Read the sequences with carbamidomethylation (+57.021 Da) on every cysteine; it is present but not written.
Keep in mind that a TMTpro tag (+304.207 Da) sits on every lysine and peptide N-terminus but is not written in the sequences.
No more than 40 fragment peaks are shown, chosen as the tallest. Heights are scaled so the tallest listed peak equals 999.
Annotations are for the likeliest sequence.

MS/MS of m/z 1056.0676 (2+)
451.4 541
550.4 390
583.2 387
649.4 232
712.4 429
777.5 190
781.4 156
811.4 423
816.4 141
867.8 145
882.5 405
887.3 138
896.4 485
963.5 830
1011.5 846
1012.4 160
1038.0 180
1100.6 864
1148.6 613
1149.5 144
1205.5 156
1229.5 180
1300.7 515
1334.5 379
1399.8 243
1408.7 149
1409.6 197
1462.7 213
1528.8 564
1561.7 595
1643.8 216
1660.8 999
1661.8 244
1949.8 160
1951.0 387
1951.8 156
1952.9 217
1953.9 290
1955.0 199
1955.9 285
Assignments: y1 +K at 451.4 | y2 +V at 550.4 | y3 +V at 649.4 | y4 +Q at 777.5 | y6 +GE at 963.5 | y7 +H at 1100.6 | y8 +E at 1229.5 | y9 +A at 1300.7 | y10 +V at 1399.8 | y11 +E at 1528.8 | y12 +D at 1643.8 | b2 +YD at 583.2 | b3 +E at 712.4 | b4 +V at 811.4 | b5 +A at 882.5 | b6 +E at 1011.5 | b7 +H at 1148.6 | b8 +G at 1205.5 | b9 +E at 1334.5 | b10 +Q at 1462.7 | b11 +V at 1561.7 | b11++ at 781.4 | b12 +V at 1660.8 | b6 isotope at 1012.4 | b7 isotope at 1149.5 | b12 isotope at 1661.8
Likeliest peptide: YDEVAEHGEQVVK
Probability: 0.99
Modifications: only the fixed ones
Chemical formula: C81[13C]14H149N19[15N]4O30
Theoretical neutral mass: 2110.1192 Da
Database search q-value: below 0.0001
Organism: Streptomyces formicae
Observed mass: 2110.121 Da
Order not fixed by the main ion series: none

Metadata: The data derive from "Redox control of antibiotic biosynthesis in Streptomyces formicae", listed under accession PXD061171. Sample from Streptomyces formicae. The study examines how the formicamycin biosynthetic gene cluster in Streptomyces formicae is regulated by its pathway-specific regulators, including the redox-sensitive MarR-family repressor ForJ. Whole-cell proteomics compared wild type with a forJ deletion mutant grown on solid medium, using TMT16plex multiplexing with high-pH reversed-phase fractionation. The sample: material: whole-cell biomass; medium: SFM agar; time: 5 days growth. Protein cleavage by trypsin. Fragmentation was carried out by CID, with Orbitrap Eclipse as the instrument. Fragment m/z values are accurate only to about 0.5.